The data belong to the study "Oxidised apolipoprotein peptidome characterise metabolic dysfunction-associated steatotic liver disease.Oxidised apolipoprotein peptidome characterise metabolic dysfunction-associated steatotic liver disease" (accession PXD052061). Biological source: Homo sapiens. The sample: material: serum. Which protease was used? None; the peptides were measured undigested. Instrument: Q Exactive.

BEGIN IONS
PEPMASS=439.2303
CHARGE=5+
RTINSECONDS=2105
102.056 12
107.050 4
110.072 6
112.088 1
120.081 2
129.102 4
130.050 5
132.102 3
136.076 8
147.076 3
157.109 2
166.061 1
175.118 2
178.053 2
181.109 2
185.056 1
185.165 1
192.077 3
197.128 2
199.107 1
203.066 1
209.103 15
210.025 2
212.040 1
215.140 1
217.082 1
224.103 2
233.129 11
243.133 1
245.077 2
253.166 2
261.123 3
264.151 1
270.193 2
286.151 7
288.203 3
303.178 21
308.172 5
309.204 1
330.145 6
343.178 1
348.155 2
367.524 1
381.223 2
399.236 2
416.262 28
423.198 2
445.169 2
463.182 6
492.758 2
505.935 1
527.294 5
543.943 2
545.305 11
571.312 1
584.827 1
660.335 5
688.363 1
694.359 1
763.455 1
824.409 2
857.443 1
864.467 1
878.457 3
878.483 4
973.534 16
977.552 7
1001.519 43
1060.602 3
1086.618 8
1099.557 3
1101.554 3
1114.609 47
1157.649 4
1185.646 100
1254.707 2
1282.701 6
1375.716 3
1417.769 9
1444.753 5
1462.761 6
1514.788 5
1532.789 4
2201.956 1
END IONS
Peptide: AHVDALRTHLAPYSDELRQ
Certainty: 0.99
PTMs: none
Chemical formula: C95H150N30O30
Explained intensity: 80%
Bond coverage: 13 of 18
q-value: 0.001
From protein: Apolipoprotein A-I (APOA1, P02647)
Fragment assignments: 1185.646 b11; 1114.609 b10; 1001.519 b9; 416.262 y3; 303.178 y2; 973.534 a9; 209.103 b2; 102.056 imm E; 233.129 PY-CO internal; 545.305 y4; 1086.618 a10; 136.076 imm Y; 286.151 y2-NH3; 330.145 PYS-H2O internal; 1282.701 b12; 463.182 PYSD internal; 110.072 imm H; 527.294 y4-H2O; 660.335 y5; 1514.788 b14-H2O; 308.172 b3; 130.050 y1-NH3; 1157.649 a11; 1532.789 b14; 147.076 y1; 261.123 PY internal; 399.236 y3-NH3; 1254.707 a12; 270.193 LR internal; 181.109 a2; 245.077 DE internal; 824.409 b15++; 348.155 PYS internal; 492.758 b9-NH3++; 423.198 b4; 185.056 SD-H2O internal; 864.467 b8; 112.088 imm R-NH3; 203.066 SD internal; 217.082 DE-CO internal; 243.133 EL internal; 215.140 EL-CO internal; 264.151 y4-H2O++